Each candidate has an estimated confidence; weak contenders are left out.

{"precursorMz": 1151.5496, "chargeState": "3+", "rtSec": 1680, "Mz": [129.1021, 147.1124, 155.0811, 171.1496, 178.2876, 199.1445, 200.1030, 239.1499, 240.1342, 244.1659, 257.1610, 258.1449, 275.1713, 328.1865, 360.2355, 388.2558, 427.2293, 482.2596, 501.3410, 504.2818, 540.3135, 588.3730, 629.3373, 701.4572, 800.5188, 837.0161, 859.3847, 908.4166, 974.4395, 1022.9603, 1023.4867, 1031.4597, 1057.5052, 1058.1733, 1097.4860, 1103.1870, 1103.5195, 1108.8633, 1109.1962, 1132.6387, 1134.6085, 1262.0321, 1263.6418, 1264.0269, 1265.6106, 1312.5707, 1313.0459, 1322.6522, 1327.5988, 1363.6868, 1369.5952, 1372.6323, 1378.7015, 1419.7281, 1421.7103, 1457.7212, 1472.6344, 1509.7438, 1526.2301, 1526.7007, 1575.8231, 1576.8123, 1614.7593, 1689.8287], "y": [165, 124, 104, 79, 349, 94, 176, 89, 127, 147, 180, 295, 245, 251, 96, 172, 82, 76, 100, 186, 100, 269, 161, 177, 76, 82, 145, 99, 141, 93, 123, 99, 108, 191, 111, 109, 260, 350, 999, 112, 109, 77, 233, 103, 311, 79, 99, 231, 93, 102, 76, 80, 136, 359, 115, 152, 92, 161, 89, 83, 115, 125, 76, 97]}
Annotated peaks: 147.11 y1, 275.17 y2, 388.26 y3, 501.34 y4, 588.37 y5, 701.46 y6, 800.52 y7, 1132.64 y10, 1378.70 y12, 1509.74 y13, 1108.86 y29^3+, 908.42 b17^2+, 129.10 y1-18, 257.16 y2-18, 258.14 y2-17, 1109.20 y29^3+ iso1
ID: GAPGPSTC(cam)MKENQLESQKMDMSNMVLSLIQK [0.90]
Modified residues: carbamidomethylation on C8
Calculated mass: 3451.6278 Da
Mass error: -0.2 ppm
Share of listed intensity explained: 36%
Bond coverage: 12 of 30
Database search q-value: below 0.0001
Protein: A-kinase anchor protein 4 (Akap4, Q60662)
Position in protein: 607-637
Looks chimeric with: VVEITANGVGVELTDLSTPYPK/2 at m/z 1151.61, with 199.14 b2, 244.17 y2, 328.19 b3, 504.28 y4, 1134.61 y10, 1263.64 y11, 1419.73 y13, 1575.82 y15

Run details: Species: Mus musculus. Sample details: material: chromatoid body from testis; genotype: control (Smg6 floxed, Ngn3-Cre negative); extract: DDX4 immunoprecipitation (chromatoid body isolation). Proteolysis: trypsin. Spectra from LTQ Orbitrap Elite, fragmentation method HCD.